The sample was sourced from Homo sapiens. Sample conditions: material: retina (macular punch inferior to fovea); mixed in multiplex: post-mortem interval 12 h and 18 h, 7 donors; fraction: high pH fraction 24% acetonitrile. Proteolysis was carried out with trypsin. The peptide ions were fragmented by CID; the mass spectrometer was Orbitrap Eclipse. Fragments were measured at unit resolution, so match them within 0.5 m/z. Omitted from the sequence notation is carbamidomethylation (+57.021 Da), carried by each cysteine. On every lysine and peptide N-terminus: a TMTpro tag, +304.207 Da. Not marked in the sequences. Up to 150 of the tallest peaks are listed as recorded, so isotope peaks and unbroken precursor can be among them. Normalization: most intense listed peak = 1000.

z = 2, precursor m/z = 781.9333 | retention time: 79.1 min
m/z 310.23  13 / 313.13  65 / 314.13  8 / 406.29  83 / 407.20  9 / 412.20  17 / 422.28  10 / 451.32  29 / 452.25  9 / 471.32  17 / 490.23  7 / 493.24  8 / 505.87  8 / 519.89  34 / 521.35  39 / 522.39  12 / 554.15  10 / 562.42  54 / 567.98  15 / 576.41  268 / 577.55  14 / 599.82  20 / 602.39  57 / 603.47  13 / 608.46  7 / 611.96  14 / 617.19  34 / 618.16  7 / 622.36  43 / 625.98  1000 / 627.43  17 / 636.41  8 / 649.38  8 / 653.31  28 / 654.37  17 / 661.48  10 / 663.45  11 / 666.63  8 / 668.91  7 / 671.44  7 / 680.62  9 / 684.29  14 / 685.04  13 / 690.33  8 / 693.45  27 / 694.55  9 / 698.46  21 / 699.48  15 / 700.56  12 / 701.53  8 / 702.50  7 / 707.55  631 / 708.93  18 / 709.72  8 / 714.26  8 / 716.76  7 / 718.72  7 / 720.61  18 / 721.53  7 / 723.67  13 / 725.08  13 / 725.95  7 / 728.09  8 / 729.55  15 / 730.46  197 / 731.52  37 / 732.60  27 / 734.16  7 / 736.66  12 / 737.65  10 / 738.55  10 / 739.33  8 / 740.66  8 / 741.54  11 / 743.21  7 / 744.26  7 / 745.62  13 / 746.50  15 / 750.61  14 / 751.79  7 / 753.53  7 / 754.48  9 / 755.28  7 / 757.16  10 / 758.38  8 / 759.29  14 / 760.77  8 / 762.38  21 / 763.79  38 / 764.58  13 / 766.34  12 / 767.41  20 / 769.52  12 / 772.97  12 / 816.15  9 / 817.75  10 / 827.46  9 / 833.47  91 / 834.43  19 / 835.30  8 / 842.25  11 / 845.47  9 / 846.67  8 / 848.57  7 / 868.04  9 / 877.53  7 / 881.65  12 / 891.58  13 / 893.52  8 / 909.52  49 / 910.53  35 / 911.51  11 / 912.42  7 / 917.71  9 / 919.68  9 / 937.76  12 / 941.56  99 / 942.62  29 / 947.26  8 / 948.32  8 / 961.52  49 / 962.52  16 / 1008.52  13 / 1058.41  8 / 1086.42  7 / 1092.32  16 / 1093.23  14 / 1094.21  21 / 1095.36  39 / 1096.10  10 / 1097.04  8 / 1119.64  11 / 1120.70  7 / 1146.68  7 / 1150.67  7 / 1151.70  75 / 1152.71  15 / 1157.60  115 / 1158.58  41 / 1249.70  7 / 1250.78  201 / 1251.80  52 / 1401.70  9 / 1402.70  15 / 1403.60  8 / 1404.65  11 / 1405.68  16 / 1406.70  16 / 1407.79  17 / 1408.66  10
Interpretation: TPVQPNPIVYM (confidence 99%)
Elemental formula: C66[13C]7H116N14[15N]2O19S
Bonds covered: 6 of 10
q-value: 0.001
Species: Homo sapiens
Observed mass: 1561.852 Da
Stretches of unproven order: P2-V3, P5-N6, P7-I8, Y10-M11
Identified fragments:
y2 313.13
b1 406.29
b1 isotope 407.20
b3 602.39
b3 isotope 603.47
y5 622.36
b4 730.46
b4 isotope 731.52
y7 833.47
y7 isotope 834.43
b6 941.56
b6 isotope 942.62
y8 961.52
y8 isotope 962.52
b8 1151.70
b8 isotope 1152.71
y10 1157.60
y10 isotope 1158.58
b9 1250.78
b9 isotope 1251.80